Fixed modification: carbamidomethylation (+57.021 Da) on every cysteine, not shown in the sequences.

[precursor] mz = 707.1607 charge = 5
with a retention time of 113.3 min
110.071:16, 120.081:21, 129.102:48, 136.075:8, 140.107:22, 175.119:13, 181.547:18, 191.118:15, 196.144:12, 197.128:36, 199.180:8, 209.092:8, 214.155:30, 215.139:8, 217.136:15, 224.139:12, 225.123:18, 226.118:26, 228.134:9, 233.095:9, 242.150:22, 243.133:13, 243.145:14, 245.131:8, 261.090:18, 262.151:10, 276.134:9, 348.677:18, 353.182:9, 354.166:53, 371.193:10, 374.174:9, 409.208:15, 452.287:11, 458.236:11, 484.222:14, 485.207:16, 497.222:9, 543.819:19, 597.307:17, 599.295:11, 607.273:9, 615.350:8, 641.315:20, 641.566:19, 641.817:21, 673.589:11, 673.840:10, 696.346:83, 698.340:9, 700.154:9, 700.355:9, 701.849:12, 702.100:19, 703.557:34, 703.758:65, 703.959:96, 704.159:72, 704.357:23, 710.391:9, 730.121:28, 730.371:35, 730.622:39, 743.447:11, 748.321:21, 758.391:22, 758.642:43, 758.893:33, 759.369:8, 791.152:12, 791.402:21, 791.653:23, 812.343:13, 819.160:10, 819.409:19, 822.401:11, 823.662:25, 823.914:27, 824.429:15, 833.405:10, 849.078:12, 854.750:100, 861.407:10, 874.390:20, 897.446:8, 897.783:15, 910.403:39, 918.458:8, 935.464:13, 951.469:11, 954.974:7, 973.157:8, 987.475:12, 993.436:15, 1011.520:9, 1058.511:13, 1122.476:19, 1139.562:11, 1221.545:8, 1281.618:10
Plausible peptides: {"QLEMILNKPGLK[+56.0262]YKPVCNQVECHPYFNR": "50%", "QLEMILNKPGLKYK[+56.0262]PVCNQVECHPYFNR": "25%", "QLEMILNK[+56.0262]PGLKYKPVCNQVECHPYFNR": "10%", "none of these": "15%"}
Too few site-determining ions to place the modification firmly.
Protein: Aldo-keto reductase family 1 member C3 (AKR1C3, P42330); Protein's organism: Homo sapiens; Neutral mass: 3530.767 Da
Peak assignments for the first candidate:
110.071,imm H
120.081,imm F
136.075,imm Y
175.119,y1
214.155,a2
224.139,b2-H2O
225.123,b2-NH3
242.150,b2
348.677,y5 2+
353.182,b3-H2O
354.166,b3-NH3
371.193,b3
374.174,int(LEM)
452.287,int(PGLK[+56.0262])
484.222,b4-H2O
485.207,b4-NH3
497.222,y7 2+
597.307,b5-H2O
599.295,y4
607.273,y14 3+
615.350,int(PGLK[+56.0262]Y)
696.346,y5
703.557,precursor-H2O 5+
703.758,precursor-NH3 5+
703.959,precursor-NH3 5+ 13C
704.159,precursor-NH3 5+ 13C2
704.357,precursor-NH3 5+ 13C3
710.391,b6-H2O
743.447,int(PGLK[+56.0262]YK)
812.343,y12 2+
822.401,y19 3+
824.429,b7-H2O
833.405,y6
854.750,y20 3+
897.446,y21 3+
897.783,y21 3+ 13C
910.403,y14 2+
935.464,y22 3+
973.157,y23 3+
993.436,y7
1122.476,y8
1221.545,y9
1281.618,y20 2+

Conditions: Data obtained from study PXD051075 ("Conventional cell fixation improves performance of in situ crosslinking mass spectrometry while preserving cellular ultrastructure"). Organisms in this study: Escherichia coli and Homo sapiens. The sample: strain: A549; material: cells; treatment: no fixation; dose: 1 mM labeling reagent; time: 30 min labeling; medium: Ham's F-12K with 10% FBS. Protease: trypsin. Acquired on Orbitrap Eclipse with HCD.